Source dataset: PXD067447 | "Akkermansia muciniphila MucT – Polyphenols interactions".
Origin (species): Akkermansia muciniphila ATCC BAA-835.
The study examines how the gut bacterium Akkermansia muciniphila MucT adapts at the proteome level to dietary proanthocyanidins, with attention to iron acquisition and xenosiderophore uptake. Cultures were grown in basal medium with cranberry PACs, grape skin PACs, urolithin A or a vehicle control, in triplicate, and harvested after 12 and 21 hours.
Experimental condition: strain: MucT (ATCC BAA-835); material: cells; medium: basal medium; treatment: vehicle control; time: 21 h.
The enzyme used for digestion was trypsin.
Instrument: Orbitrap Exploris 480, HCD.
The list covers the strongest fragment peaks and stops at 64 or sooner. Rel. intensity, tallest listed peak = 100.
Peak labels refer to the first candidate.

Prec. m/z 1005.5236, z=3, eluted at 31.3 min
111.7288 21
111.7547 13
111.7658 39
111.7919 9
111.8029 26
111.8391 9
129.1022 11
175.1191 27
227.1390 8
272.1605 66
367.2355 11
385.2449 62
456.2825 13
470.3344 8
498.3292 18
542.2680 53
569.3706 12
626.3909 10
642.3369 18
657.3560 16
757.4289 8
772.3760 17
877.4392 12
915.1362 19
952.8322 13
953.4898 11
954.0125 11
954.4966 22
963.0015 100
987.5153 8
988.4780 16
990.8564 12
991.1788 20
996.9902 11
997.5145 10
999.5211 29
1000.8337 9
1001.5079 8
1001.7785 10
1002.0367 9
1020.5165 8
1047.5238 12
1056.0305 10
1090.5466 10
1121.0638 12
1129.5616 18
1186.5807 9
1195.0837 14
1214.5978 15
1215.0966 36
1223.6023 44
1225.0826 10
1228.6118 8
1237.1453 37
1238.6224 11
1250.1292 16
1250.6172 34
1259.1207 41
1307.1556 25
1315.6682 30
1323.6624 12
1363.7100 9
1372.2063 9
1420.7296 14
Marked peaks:
m/z 175.12: y1
m/z 272.16: b3
m/z 367.24: b4-18
m/z 385.24: b4
m/z 470.33: a5
m/z 498.33: b5
m/z 542.27: y4
m/z 569.37: b6
m/z 626.39: b7
m/z 757.43: b8
m/z 915.14: y25(3+)
m/z 952.83: y26(3+)
m/z 954.50: y17-17(2+)
m/z 963.00: y17(2+)
m/z 999.52: precursor-18(3+)
m/z 1020.52: y18(2+)
m/z 1047.52: y19-17(2+)
m/z 1056.03: y19(2+)
m/z 1090.55: b11
m/z 1121.06: y20-17(2+)
m/z 1129.56: y20(2+)
m/z 1186.58: y21-17(2+)
m/z 1195.08: y21(2+)
m/z 1214.60: y22-18(2+)
m/z 1215.10: y22-17(2+)
m/z 1223.60: y22(2+)
m/z 1237.15: b24(2+)
m/z 1250.13: y23-18(2+)
m/z 1250.62: y23-17(2+)
m/z 1259.12: y23(2+)
m/z 1307.16: y24-17(2+)
m/z 1315.67: y24(2+)
m/z 1363.71: y25-17(2+)
m/z 1372.21: y25(2+)
m/z 1420.73: b27(2+)
ID: SAILLAGMFADGTTTVRQPAVTRDHTER
Confidence: strong, 90%
Other candidates: none in contention
Elemental formula: C128H212N40O42S | Theoretical neutral mass: 3013.5404 Da | Mass error: +2.9 ppm | Taxon: Akkermansia muciniphila